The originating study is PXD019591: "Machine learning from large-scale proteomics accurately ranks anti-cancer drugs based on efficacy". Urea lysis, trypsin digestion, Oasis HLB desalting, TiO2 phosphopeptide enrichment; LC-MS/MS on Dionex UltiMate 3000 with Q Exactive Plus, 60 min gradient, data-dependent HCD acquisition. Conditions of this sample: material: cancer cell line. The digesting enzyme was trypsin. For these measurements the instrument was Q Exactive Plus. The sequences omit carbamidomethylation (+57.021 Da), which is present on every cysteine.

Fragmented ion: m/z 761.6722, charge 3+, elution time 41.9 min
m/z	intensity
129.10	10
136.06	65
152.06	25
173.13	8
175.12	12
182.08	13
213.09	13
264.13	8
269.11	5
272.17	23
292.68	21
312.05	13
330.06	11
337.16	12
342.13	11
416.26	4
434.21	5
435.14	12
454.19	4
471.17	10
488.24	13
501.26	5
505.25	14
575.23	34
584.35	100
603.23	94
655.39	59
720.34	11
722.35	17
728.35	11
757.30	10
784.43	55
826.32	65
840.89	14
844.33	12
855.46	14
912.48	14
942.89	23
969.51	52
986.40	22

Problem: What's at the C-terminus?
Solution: Arginine (R)

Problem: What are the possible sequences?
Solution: [-17.0265]-QRS[+79.9663]PAPGSPDEEGGAEAPAAGIR - 0.99

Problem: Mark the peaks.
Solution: y1 = 175.12; internal PD = 213.09; y6++ = 292.68; b3-H3PO4 = 337.16; b6-NH3++ = 342.13; y4 = 416.26; b4-H3PO4 = 434.21; b3 = 435.14; internal PGSPD = 454.19; internal PDEE = 471.17; b5-H3PO4 = 505.25; a5 = 575.23; y6 = 584.35; b5 = 603.23; y7 = 655.39; y15++ = 720.34; b7 = 757.30; y8 = 784.43; b8-H2O = 826.32; y18++ = 840.89; b8 = 844.33; y9 = 855.46; y10 = 912.48; y11 = 969.51